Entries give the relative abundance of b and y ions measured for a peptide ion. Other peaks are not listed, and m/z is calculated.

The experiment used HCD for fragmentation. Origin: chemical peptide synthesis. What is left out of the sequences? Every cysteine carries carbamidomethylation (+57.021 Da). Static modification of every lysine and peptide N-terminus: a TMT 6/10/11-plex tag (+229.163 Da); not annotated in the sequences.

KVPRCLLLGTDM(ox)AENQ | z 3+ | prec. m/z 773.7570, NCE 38
Mz 147.076 Int 18.99 = y1 / Mz 261.119 Int 16.00 = y2 / Mz 294.218 Int 2.00 = b1++ / Mz 343.752 Int 2.00 = b2++ / Mz 470.329 Int 3.00 = b4++ / Mz 550.344 Int 3.00 = b5++ / Mz 587.428 Int 7.00 = b1 / Mz 606.886 Int 7.00 = b6++ / Mz 663.428 Int 18.01 = b7++ / Mz 686.497 Int 4.00 = b2 /
Mz 719.970 Int 18.99 = b8++ / Mz 748.481 Int 12.00 = b9++ / Mz 799.005 Int 7.00 = b10++ / Mz 856.518 Int 100.00 = b11++ / Mz 930.036 Int 8.00 = b12++ / Mz 965.555 Int 3.00 = b13++ / Mz 1030.076 Int 3.00 = b14++

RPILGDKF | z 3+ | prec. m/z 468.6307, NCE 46
Mz 166.086 Int 31.01 = y1 / Mz 193.639 Int 18.99 = b1++ / Mz 242.166 Int 13.00 = b2++ / Mz 386.271 Int 45.00 = b1 / Mz 441.274 Int 89.99 = b6++ / Mz 483.324 Int 39.99 = b2 / Mz 523.344 Int 100.00 = y2 / Mz 596.408 Int 11.00 = b3 / Mz 638.371 Int 17.00 = y3 / Mz 695.393 Int 66.02 = y4 /
Mz 709.492 Int 10.00 = b4 / Mz 766.514 Int 10.00 = b5 / Mz 808.477 Int 25.00 = y5 / Mz 881.541 Int 52.00 = b6 / Mz 1018.613 Int 12.00 = y7

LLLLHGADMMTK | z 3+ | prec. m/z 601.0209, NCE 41
Mz 343.254 Int 29.00 = b1 / Mz 376.276 Int 35.01 = y1 / Mz 410.286 Int 18.01 = b5++ / Mz 438.797 Int 21.00 = b6++ / Mz 456.338 Int 54.98 = b2 / Mz 474.316 Int 7.00 = b7++ / Mz 477.323 Int 38.99 = y2 / Mz 531.829 Int 43.99 = b8++ / Mz 560.278 Int 4.00 = y8++ / Mz 569.422 Int 100.00 = b3 /
Mz 597.349 Int 2.00 = b9++ / Mz 608.364 Int 26.00 = y3 / Mz 682.506 Int 85.01 = b4 / Mz 739.404 Int 21.00 = y4 / Mz 854.431 Int 12.00 = y5 / Mz 925.468 Int 7.00 = y6 / Mz 982.490 Int 20.00 = y7 / Mz 1062.651 Int 2.00 = b8 / Mz 1119.549 Int 2.00 = y8

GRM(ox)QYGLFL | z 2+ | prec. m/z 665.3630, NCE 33
Mz 132.102 Int 6.00 = y1 / Mz 279.170 Int 62.01 = y2 / Mz 287.192 Int 2.00 = b1 / Mz 359.697 Int 5.00 = b4++ / Mz 392.254 Int 1.00 = y3 / Mz 441.229 Int 6.00 = b5++ / Mz 443.293 Int 4.00 = b2 / Mz 469.739 Int 15.00 = b6++ / Mz 526.281 Int 52.00 = b7++ / Mz 590.328 Int 4.00 = b3 /
Mz 599.816 Int 100.00 = b8++ / Mz 612.339 Int 6.00 = y5 / Mz 740.398 Int 2.00 = y6 / Mz 938.472 Int 3.00 = b6 / Mz 1051.556 Int 10.00 = b7 / Mz 1198.624 Int 1.00 = b8